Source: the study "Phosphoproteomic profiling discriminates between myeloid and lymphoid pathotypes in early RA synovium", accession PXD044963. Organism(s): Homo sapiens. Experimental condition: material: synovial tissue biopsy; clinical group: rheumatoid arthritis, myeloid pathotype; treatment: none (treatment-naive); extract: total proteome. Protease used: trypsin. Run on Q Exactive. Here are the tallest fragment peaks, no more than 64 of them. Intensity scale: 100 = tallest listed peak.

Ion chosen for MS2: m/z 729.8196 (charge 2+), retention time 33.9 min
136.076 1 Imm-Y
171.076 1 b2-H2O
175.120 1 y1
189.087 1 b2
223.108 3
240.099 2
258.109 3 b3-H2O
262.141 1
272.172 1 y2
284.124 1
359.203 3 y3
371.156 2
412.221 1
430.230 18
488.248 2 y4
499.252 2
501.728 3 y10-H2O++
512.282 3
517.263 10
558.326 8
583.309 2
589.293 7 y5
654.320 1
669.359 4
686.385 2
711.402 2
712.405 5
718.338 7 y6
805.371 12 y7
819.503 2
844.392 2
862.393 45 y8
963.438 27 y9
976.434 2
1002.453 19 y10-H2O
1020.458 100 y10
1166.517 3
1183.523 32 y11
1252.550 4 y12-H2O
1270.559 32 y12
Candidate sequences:
1) STSYGTGSETESPR | high, 99%
Calculated monoisotopic mass: 1457.6270 Da; Error: -1.6 ppm; Backbone bonds with an ion: 12 of 13; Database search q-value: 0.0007; Organism: Homo sapiens